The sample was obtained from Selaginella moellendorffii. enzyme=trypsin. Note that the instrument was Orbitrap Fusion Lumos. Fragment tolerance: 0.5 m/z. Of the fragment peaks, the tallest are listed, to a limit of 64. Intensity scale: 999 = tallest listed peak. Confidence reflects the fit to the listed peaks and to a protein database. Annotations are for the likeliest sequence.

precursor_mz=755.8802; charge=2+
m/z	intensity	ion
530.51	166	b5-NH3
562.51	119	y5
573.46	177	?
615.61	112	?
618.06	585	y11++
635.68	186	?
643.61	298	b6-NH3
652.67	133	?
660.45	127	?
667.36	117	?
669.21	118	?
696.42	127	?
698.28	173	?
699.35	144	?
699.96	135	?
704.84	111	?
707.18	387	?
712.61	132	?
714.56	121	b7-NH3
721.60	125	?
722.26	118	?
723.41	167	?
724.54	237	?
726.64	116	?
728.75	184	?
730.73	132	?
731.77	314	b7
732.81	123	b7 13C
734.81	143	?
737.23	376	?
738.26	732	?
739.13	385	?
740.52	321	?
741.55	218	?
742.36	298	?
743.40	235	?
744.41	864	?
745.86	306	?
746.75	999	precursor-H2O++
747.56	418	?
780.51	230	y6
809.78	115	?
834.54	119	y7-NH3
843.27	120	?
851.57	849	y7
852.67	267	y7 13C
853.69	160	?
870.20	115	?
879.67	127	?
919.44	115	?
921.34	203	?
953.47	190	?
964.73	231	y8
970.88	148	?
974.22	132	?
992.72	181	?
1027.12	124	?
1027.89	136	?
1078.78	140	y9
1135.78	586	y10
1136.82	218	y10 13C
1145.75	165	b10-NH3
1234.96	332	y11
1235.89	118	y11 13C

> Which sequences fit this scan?
#1 LYVGNIAW[Dioxidation]NVDSK, 90%

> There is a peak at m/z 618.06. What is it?
m/z 618.06 corresponds to y11++, i.e. the last 11 residues (VGNIAWNVDSK), charge 2+.

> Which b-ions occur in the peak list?
b7.

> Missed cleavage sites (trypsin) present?
It has none.